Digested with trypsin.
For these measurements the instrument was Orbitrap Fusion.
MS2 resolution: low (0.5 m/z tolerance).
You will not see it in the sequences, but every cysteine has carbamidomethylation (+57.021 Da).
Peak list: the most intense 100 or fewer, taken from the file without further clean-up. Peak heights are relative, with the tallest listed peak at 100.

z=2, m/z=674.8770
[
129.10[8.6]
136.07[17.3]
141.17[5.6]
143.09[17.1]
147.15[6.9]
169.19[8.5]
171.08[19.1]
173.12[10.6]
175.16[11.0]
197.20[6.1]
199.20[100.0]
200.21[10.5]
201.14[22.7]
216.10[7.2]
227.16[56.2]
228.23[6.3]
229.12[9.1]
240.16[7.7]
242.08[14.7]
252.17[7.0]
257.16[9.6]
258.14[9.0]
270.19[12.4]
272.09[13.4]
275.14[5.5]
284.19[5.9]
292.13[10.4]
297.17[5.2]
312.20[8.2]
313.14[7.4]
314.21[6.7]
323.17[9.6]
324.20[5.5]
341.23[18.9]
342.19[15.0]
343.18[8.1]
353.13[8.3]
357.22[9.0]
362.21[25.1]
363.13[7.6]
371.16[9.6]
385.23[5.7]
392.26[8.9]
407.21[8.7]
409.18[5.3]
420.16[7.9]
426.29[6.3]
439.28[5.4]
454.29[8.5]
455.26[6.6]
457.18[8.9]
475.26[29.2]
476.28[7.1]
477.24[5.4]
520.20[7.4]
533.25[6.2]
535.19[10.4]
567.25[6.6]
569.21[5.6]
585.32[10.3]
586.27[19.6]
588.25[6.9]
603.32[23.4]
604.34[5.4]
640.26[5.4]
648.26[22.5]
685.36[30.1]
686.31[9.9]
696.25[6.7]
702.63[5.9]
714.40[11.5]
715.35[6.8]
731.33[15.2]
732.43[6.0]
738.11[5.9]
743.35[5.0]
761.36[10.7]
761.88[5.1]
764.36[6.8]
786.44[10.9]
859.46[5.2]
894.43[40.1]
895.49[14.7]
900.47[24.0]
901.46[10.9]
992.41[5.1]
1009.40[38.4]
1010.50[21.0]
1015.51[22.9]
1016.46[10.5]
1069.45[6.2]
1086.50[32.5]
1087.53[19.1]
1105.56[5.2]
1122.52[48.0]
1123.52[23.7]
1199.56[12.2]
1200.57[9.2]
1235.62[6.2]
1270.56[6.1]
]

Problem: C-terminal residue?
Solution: Lysine, symbol K.

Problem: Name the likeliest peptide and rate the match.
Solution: LLLDYQQLSQK
Confidence: very strong, 99%

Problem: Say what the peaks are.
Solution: 147.15 y(1) +K, 275.14 y(2) +Q, 362.21 y(3) +S, 475.26 y(4) +L, 603.32 y(5) +Q, 731.33 y(6) +Q, 894.43 y(7) +Y, 1009.40 y(8) +D, 1122.52 y(9) +L, 1235.62 y(10) +L, 227.16 b(2) +LL, 455.26 b(4) +LD, 129.10 y(1)-H2O, 257.16 y(2)-H2O, 585.32 y(5)-H2O, 586.27 y(5)-NH3, 714.40 y(6)-NH3, 992.41 y(8)-NH3, 1105.56 y(9)-NH3, 199.20 a(2), 312.20 a(3), 136.07 immonium Y, 363.13 y(3) isotope, 476.28 y(4) isotope, 604.34 y(5) isotope, 715.35 y(6)-NH3 isotope, 732.43 y(6) isotope, 895.49 y(7) isotope, 1010.50 y(8) isotope, 1123.52 y(9) isotope